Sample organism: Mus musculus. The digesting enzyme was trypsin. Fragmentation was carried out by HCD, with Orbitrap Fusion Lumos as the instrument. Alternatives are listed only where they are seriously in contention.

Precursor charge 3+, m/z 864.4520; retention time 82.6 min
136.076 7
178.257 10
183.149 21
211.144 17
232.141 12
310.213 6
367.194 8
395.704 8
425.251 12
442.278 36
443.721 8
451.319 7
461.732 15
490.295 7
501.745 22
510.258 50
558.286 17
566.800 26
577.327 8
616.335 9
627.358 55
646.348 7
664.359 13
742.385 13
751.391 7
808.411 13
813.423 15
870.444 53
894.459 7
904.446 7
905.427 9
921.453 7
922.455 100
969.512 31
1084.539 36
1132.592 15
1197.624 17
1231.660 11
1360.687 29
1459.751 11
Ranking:
* [TMTpro]-ANSSSGNPLVYLDVGADGQPLGR (confidence 99%)
Theoretical neutral mass: 2590.3312 Da | Intensity explained: 75% | Cleavage: one end was not made by the enzyme | Order not fixed by the main ion series: A1-N2, P8-L9, G18-Q19, P20-L21, G22-R23
Marked peaks: y2 232.141 | y4 442.278 | y6 627.358 | y7 742.385 | y8 813.423 | y9 870.444 | y10 969.512 | y11 1084.539 | y12 1197.624 | y13 1360.687 | y14 1459.751 | b2 490.295 | b3 577.327 | b4 664.359 | b5 751.391 | b6 808.411 | b7 922.455 | b9 1132.592 | b10 1231.660 | y4-17 425.251 | b4-18 646.348 | b7-18 904.446 | b7-17 905.427 | a7 894.459 | int. PL-28 183.149 | int. PL 211.144 | int. PLV 310.213 | imm. Y 136.076